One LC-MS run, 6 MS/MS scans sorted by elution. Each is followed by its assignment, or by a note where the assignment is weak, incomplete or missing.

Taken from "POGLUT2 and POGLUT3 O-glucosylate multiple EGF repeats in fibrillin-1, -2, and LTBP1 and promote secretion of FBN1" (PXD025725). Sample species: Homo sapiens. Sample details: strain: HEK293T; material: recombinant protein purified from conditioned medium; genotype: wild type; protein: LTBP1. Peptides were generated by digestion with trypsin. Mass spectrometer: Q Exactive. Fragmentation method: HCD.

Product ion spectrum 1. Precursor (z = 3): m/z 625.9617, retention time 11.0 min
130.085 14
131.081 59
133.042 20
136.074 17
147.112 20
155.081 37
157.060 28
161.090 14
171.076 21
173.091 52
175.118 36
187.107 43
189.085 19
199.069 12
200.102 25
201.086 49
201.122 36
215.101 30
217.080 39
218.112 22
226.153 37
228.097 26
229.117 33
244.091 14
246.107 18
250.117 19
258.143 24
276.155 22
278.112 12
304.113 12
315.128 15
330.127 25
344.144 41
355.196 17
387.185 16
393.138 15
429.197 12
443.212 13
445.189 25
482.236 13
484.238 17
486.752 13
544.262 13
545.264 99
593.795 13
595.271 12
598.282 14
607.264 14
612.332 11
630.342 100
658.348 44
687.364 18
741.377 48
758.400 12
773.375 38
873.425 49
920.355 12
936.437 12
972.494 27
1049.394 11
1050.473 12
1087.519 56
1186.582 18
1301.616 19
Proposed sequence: [Carbamidomethyl]-TSTDLDVDVDQPKEEK
Chance of being right: 0.65
Interpreted peaks: 147.112 -> y1, 276.155 -> y2, 630.342 -> y5, 758.400 -> y6, 873.425 -> y7, 972.494 -> y8, 486.752 -> y8++, 1087.519 -> y9, 544.262 -> y9++, 1186.582 -> y10, 593.795 -> y10++, 1301.616 -> y11, 246.107 -> b2, 130.085 -> y1-NH3, 258.143 -> y2-H2O, 387.185 -> y3-H2O, 612.332 -> y5-H2O, 741.377 -> y6-NH3, 228.097 -> b2-H2O, 131.081 -> a1, 218.112 -> a2, 304.113 -> STD internal, 330.127 -> DVD internal, 344.144 -> DLD internal, 355.196 -> PKE internal, 429.197 -> DVDV internal, 443.212 -> DLDV internal, 445.189 -> TDLD internal, 484.238 -> PKEE internal

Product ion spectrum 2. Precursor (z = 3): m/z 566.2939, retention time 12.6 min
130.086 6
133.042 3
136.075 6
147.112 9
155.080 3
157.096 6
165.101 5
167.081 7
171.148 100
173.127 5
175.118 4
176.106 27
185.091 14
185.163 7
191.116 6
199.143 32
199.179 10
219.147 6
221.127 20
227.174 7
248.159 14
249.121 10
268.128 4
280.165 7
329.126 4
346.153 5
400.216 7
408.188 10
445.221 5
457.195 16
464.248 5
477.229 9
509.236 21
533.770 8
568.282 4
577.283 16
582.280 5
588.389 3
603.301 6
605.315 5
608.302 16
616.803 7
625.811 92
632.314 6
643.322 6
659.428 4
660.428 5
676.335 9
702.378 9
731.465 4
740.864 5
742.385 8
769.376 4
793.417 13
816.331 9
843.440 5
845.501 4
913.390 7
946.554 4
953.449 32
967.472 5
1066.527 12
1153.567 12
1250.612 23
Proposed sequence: VVFTPSIC[Carbamidomethyl]K[Carbamidomethyl]VTC[Carbamidomethyl]TK
Chance of being right: 0.90
Interpreted peaks: 147.112 -> y1, 248.159 -> y2, 408.188 -> y3, 509.236 -> y4, 608.302 -> y5, 793.417 -> y6, 953.449 -> y7, 477.229 -> y7++, 1066.527 -> y8, 533.770 -> y8++, 1153.567 -> y9, 577.283 -> y9++, 1250.612 -> y10, 625.811 -> y10++, 676.335 -> y11++, 199.143 -> b2, 130.086 -> y1-NH3, 568.282 -> y9-H2O++, 616.803 -> y10-H2O++, 740.864 -> y12-H2O++, 171.148 -> a2, 157.096 -> PS-CO internal, 167.081 -> PS-H2O internal, 185.091 -> PS internal, 221.127 -> FT-CO internal, 249.121 -> FT internal, 346.153 -> C[Carbamidomethyl]K[Carbamidomethyl] internal, 445.221 -> C[Carbamidomethyl]K[Carbamidomethyl]V internal, 643.322 -> PSIC[Carbamidomethyl]K[Carbamidomethyl] internal, 742.385 -> PSIC[Carbamidomethyl]K[Carbamidomethyl]V internal, 133.042 -> imm. C(cam)

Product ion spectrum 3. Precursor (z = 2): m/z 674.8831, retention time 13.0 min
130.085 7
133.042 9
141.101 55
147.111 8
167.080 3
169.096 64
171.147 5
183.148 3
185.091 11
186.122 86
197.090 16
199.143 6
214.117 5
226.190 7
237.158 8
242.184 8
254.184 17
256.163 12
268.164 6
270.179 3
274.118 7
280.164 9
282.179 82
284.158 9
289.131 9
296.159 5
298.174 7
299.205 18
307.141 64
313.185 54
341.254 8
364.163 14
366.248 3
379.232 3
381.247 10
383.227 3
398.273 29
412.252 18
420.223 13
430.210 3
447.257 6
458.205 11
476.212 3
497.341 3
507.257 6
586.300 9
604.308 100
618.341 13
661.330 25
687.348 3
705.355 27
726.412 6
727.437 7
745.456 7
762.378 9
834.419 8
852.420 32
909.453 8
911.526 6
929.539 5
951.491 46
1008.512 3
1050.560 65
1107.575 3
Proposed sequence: IK[Carbamidomethyl]VVFTPSIC[Carbamidomethyl]K
Chance of being right: 0.70
Interpreted peaks: 147.111 -> y1, 307.141 -> y2, 420.223 -> y3, 507.257 -> y4, 604.308 -> y5, 705.355 -> y6, 852.420 -> y7, 951.491 -> y8, 1050.560 -> y9, 618.341 -> y10++, 299.205 -> b2, 398.273 -> b3, 497.341 -> b4, 745.456 -> b6, 929.539 -> b8, 130.085 -> y1-NH3, 289.131 -> y2-H2O, 586.300 -> y5-H2O, 687.348 -> y6-H2O, 834.419 -> y7-H2O, 282.179 -> b2-NH3, 381.247 -> b3-NH3, 911.526 -> b8-H2O, 167.080 -> PS-H2O internal, 171.147 -> VV-CO internal, 185.091 -> PS internal, 199.143 -> VV internal, 274.118 -> IC[Carbamidomethyl] internal, 280.164 -> PSI-H2O internal, 298.174 -> PSI internal, 447.257 -> VVFT internal, 458.205 -> PSIC[Carbamidomethyl] internal, 133.042 -> imm. C(cam)

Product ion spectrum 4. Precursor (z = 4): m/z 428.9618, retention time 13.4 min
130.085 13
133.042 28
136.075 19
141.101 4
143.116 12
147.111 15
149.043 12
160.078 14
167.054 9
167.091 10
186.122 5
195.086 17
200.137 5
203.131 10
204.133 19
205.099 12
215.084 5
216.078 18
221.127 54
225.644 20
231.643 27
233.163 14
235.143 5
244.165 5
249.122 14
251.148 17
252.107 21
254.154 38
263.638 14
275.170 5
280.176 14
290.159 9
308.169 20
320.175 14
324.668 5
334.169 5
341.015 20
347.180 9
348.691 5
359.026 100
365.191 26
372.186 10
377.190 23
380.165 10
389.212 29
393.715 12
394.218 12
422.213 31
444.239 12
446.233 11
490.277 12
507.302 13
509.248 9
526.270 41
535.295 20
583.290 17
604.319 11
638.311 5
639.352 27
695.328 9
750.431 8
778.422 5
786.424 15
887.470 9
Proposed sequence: [Carbamidomethyl]-GLHGIC[Carbamidomethyl]MTFLHNAGK
Chance of being right: 0.55
Could also be: GLH[Carbamidomethyl]GIC[Carbamidomethyl]MTFLHNAGK (confidence 0.15)
The fragments leave the site open.
Interpreted peaks (best match): 147.111 -> y1, 204.133 -> y2, 275.170 -> y3, 389.212 -> y4, 526.270 -> y5, 263.638 -> y5++, 639.352 -> y6, 786.424 -> y7, 393.715 -> y7++, 887.470 -> y8, 444.239 -> y8++, 365.191 -> b3, 422.213 -> b4, 535.295 -> b5, 695.328 -> b6, 130.085 -> y1-NH3, 186.122 -> y2-H2O, 372.186 -> y4-NH3, 509.248 -> y5-NH3, 347.180 -> b3-H2O, 200.137 -> a2, 394.218 -> a4, 507.302 -> a5, 308.169 -> LHG internal, 380.165 -> HNAG internal, 133.042 -> imm. C(cam)

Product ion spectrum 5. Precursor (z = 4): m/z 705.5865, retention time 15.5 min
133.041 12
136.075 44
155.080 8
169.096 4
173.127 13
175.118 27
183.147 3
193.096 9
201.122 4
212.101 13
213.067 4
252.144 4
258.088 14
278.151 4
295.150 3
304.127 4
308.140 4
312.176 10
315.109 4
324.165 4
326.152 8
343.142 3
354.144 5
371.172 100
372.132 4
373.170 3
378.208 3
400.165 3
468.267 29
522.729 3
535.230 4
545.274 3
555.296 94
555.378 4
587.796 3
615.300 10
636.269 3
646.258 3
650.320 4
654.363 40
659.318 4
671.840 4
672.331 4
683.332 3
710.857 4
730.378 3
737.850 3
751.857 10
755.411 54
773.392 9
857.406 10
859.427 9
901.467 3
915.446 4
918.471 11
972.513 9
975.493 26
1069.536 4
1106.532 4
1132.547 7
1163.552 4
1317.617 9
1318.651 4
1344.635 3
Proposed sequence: C[Carbamidomethyl]PLPGTAAFK[Carbamidomethyl]EIC[Carbamidomethyl]PGGMGYTVSGVHR
Chance of being right: 0.55
Could also be: C[Carbamidomethyl]PLPGTAAFKE[Carbamidomethyl]IC[Carbamidomethyl]PGGMGYTVSGVHR (confidence 0.15)
The fragments leave the site open.
Interpreted peaks (best match): 175.118 -> y1, 312.176 -> y2, 468.267 -> y4, 555.296 -> y5, 278.151 -> y5++, 654.363 -> y6, 755.411 -> y7, 378.208 -> y7++, 918.471 -> y8, 975.493 -> y9, 1106.532 -> y10, 1163.552 -> y11, 1317.617 -> y13, 659.318 -> y13++, 258.088 -> b2, 371.172 -> b3, 615.300 -> b11++, 671.840 -> b12++, 751.857 -> b13++, 857.406 -> b16++, 295.150 -> y2-NH3, 650.320 -> y13-H2O++, 133.041 -> a1, 155.080 -> PG internal, 173.127 -> TV-CO internal, 201.122 -> TV internal, 212.101 -> PGG internal, 315.109 -> C[Carbamidomethyl]PG internal, 343.142 -> PGGM internal, 372.132 -> C[Carbamidomethyl]PGG internal, 400.165 -> PGGMG internal, 136.075 -> imm. Y

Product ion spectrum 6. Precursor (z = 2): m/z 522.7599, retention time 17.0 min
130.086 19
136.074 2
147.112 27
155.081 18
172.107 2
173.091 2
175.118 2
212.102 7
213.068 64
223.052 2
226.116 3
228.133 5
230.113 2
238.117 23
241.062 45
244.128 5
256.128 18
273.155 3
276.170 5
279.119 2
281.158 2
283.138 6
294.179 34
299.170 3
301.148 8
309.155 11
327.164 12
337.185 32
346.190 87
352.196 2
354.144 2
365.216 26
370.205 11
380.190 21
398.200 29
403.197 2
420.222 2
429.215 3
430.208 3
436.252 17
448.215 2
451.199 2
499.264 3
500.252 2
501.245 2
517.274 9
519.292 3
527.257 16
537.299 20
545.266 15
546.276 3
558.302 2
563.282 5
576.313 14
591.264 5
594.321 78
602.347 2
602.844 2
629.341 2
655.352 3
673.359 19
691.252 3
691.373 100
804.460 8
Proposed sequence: C[Pyro-carbamidomethyl]PLPGTAAFK
Chance of being right: 0.75
Interpreted peaks: 147.112 -> y1, 294.179 -> y2, 365.216 -> y3, 436.252 -> y4, 537.299 -> y5, 594.321 -> y6, 691.373 -> y7, 346.190 -> y7++, 804.460 -> y8, 241.062 -> b2, 354.144 -> b3, 451.199 -> b4, 130.086 -> y1-NH3, 276.170 -> y2-H2O, 519.292 -> y5-H2O, 576.313 -> y6-H2O, 673.359 -> y7-H2O, 337.185 -> y7-H2O++, 223.052 -> b2-H2O, 213.068 -> a2, 155.081 -> PG internal, 173.091 -> TA internal, 212.102 -> GTA-H2O internal, 226.116 -> TAA-H2O internal, 230.113 -> GTA internal, 238.117 -> PGT-H2O internal, 244.128 -> TAA internal, 256.128 -> PGT internal, 301.148 -> GTAA internal, 327.164 -> PGTA internal, 398.200 -> PGTAA internal, 545.266 -> PGTAAF internal